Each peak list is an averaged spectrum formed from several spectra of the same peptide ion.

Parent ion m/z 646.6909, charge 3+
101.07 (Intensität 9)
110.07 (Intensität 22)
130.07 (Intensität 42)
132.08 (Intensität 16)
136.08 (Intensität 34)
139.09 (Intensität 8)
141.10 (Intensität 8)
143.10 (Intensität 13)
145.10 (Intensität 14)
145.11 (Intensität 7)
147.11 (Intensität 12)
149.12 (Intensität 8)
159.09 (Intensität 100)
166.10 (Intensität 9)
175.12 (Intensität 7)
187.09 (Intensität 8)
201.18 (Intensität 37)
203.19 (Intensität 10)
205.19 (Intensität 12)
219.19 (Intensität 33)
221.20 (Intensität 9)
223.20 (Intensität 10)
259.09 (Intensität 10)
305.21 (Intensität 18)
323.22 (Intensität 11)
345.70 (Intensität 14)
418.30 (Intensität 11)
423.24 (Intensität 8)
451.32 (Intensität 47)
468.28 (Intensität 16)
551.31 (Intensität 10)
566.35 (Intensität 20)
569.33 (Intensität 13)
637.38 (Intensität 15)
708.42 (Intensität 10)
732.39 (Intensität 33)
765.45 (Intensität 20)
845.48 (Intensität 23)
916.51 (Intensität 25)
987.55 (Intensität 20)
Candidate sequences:
* [iTRAQ8plex]-YTYLAAWGAADK[iTRAQ8plex] [almost certain, 99%]
Mods: an iTRAQ 8-plex tag on the N-terminus and an iTRAQ 8-plex tag on K12
Matched intensity: 54%
Cleavages seen: 11 of 11
From protein: Thiosulfate-binding protein (cysP, P16700)
Location: 160-171
Matched peaks:
101.07 (Intensität 9) "n/a"
110.07 (Intensität 22) "n/a"
130.07 (Intensität 42) "n/a"
132.08 (Intensität 16) "n/a"
136.08 (Intensität 34) "imm(Y)"
139.09 (Intensität 8) "n/a"
141.10 (Intensität 8) "n/a"
143.10 (Intensität 13) "n/a"
145.10 (Intensität 14) "n/a"
145.11 (Intensität 7) "n/a"
147.11 (Intensität 12) "n/a"
149.12 (Intensität 8) "n/a"
159.09 (Intensität 100) "imm(W)"
166.10 (Intensität 9) "n/a"
175.12 (Intensität 7) "n/a"
187.09 (Intensität 8) "n/a"
201.18 (Intensität 37) "n/a"
203.19 (Intensität 10) "n/a"
205.19 (Intensität 12) "n/a"
219.19 (Intensität 33) "n/a"
221.20 (Intensität 9) "n/a"
223.20 (Intensität 10) "n/a"
259.09 (Intensität 10) "n/a"
305.21 (Intensität 18) "cleaved tag"
323.22 (Intensität 11) "n/a"
345.70 (Intensität 14) "n/a"
418.30 (Intensität 11) "n/a"
423.24 (Intensität 8) "n/a"
451.32 (Intensität 47) "y1+"
468.28 (Intensität 16) "b1+"
551.31 (Intensität 10) "b2-H2O+"
566.35 (Intensität 20) "y2+"
569.33 (Intensität 13) "b2+"
637.38 (Intensität 15) "y3+"
708.42 (Intensität 10) "y4+"
732.39 (Intensität 33) "b3+"
765.45 (Intensität 20) "y5+"
845.48 (Intensität 23) "b4+"
916.51 (Intensität 25) "b5+"
987.55 (Intensität 20) "b6+"

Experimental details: The sample is from Escherichia coli. The method of fragmentation was HCD.